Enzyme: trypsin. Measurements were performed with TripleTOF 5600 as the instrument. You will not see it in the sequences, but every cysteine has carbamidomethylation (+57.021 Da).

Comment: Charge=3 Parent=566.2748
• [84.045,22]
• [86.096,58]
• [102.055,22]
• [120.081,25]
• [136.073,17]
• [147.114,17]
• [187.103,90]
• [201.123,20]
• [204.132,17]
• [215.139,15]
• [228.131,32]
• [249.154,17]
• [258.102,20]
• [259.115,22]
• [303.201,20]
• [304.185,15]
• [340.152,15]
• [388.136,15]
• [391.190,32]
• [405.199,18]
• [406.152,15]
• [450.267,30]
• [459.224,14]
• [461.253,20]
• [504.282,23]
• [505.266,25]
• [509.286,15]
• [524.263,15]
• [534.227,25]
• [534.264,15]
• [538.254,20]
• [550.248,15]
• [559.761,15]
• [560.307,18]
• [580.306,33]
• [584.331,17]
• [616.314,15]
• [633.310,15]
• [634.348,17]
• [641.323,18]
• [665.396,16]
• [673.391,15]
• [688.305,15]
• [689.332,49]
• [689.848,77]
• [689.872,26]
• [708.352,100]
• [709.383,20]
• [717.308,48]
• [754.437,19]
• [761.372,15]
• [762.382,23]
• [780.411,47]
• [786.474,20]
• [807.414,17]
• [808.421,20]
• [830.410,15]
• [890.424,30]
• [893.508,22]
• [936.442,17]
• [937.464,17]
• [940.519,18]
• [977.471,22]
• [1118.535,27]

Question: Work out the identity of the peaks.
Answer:
y1 +K 147.114
y2 +G 204.132
y3 +V 303.201
y4 +F 450.267
y6 +EE 708.352
y7 +V 807.414
y8 +E 936.442
b2 +VQ 228.131
b3 +Y 391.190
b4 +L 504.282
b5 +E 633.310
b6 +Q 761.372
b7 +E 890.424
b9 +VE 1118.535
y2-NH3 187.103
y9-NH3++ 524.263
imm(E-H2O) 84.045
imm(L/I) 86.096
imm(E) 102.055
imm(F) 120.081
imm(Y) 136.073

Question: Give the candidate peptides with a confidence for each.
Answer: VQYLEQEVEEFVGK - 0.90

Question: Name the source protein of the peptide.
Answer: BAG family molecular chaperone regulator 4 (BAG4, O95429), residues 390 to 403.

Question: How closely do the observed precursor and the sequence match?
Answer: Compared with the calculated m/z (566.2858), the error amounts to -19.4 ppm.

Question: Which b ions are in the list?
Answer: b2, b3, b4, b5, b6, b7 and b9.